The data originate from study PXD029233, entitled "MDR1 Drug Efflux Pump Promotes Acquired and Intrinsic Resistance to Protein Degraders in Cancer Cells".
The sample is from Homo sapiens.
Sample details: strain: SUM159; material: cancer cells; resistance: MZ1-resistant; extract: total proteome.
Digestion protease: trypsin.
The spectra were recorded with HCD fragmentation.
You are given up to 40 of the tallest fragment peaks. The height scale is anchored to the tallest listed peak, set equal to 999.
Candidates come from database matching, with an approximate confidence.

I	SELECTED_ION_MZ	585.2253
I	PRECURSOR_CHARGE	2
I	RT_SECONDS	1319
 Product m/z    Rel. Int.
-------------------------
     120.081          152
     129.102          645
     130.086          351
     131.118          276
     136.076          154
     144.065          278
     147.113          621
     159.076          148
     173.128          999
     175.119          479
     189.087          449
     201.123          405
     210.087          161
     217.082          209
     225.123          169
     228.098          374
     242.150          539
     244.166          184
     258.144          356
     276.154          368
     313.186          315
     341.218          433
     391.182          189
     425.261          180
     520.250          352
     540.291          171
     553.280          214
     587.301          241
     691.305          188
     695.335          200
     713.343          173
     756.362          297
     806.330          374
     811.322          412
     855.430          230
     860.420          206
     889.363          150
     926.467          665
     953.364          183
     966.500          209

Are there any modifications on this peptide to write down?
The answer is yes: oxidation on M3.

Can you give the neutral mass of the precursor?
1168.436 Da, from (m/z − 1.00728) × 2.

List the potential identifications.
DTM(+15.99)DNWDEK (very strong, 99%)

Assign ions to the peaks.
y_1 = 147.113 | y_2 = 276.154 | y_3 = 391.182 | y_5 = 691.305 | y_6 = 806.330 | y_7 = 953.364 | b_2 = 217.082 | y_1-H2O = 129.102 | y_1-NH3 = 130.086 | y_2-H2O = 258.144 | y_7-CH4SO = 889.363 | a_2 = 189.087
Probable second peptide in the scan: LQAVTDDHIR, charge 2, m/z 584.31; its peaks: y_1 = 175.119 | b_2 = 242.150 | b_3 = 313.186 | y_3 = 425.261 | y_4 = 540.291 | y_6 = 756.362 | y_7 = 855.430 | y_8 = 926.467